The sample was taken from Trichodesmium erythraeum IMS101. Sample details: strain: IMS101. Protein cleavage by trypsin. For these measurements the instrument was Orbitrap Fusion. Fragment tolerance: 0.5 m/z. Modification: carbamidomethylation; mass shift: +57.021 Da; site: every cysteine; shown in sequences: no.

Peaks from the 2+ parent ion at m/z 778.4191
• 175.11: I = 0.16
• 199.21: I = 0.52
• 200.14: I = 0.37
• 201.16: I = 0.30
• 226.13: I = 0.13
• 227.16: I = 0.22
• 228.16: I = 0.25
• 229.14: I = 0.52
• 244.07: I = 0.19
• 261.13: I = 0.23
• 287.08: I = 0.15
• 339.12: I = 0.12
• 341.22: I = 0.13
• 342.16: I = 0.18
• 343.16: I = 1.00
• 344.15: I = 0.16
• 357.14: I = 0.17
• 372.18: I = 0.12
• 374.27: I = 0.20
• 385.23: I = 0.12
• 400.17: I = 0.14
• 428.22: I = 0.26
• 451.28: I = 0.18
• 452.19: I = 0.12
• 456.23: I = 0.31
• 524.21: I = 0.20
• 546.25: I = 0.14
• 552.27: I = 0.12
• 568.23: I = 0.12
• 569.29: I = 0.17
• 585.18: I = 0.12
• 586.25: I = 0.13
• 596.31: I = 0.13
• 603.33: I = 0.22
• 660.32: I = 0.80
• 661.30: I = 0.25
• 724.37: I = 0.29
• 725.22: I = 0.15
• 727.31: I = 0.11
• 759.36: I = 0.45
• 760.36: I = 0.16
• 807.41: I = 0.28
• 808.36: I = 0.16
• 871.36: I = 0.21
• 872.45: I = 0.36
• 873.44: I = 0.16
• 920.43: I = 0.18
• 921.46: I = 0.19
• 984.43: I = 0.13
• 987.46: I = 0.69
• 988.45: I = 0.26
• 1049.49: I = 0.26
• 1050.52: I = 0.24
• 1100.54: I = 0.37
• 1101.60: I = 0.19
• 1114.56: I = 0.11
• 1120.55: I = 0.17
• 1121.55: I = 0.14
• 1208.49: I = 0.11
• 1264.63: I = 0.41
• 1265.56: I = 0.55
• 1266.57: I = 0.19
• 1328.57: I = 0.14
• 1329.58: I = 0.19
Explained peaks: 261.13: y2 | 374.27: y3 | 546.25: y5 | 603.33: y6 | 660.32: y7 | 759.36: y8 | 872.45: y9 | 987.46: y10 | 1100.54: y11 | 229.14: b2 | 343.16: b3 | 456.23: b4 | 569.29: b5 | 244.07: y2-NH3 | 357.14: y3-NH3 | 586.25: y6-NH3 | 552.27: b5-NH3 | 1049.49: b11-H2O | 428.22: a4 | 661.30: y7 isotope | 760.36: y8 isotope | 873.44: y9 isotope | 988.45: y10 isotope | 1101.60: y11 isotope
Candidates, best first:
1. VENLIDLVGGGDINK: 0.99
Elemental formula: C67H114N18O24
Theoretical neutral mass: 1554.8253 Da
Bond coverage: 11 of 14
Protein: Hemolysin-type calcium-binding region (Tery_1450, Q115T4)
Residues: 534-548
Precursor neutral mass: 1554.824 Da
Order taken from the database: V1-E2, G11-D12, N14-K15